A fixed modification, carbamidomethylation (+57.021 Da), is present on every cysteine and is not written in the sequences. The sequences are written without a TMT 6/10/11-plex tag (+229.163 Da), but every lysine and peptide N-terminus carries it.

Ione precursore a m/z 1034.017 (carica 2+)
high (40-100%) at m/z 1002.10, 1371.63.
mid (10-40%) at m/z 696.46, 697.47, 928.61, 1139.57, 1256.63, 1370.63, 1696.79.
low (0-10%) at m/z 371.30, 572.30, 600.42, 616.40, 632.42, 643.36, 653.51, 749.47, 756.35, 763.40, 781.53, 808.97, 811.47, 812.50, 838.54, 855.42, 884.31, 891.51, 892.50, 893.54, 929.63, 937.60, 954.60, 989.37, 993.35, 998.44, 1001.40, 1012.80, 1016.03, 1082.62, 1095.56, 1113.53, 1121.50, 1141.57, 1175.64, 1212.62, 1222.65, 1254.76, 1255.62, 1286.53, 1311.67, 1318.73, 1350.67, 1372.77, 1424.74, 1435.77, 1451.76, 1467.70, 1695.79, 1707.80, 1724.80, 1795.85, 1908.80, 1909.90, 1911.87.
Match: YFLQGM(ox)GYIPSASMTR, probability 60%; else IQEYEFTDDPIDVPR via the M+1 peak, probability 10%; else something else, probability 30%
More than one sequence is compatible with the scan.
Annotation (best match): 653.51 is b3, 749.47 is y7, 763.40 is b4-H2O, 781.53 is b4, 838.54 is b5, 1082.62 is y10, 1212.62 is y11-NH3, 1286.53 is y12, 1318.73 is b9

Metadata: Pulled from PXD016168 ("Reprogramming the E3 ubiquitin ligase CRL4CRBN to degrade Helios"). Origin (species): Homo sapiens. Recorded for this sample: run type: fraction series; strain: Jurkat; material: cells; health: T-cell acute lymphoblastic leukemia cell line; time: 4 hours; tmt channels: vehicle (DMSO) x3, ALV1 1 µM, ALV2 1 µM; fraction: 8. The protein sample was treated with trypsin for digestion. For these measurements the instrument was Orbitrap Fusion Lumos and fragmentation was done by CID. Fragment masses are of low resolution, good to about 0.5 m/z.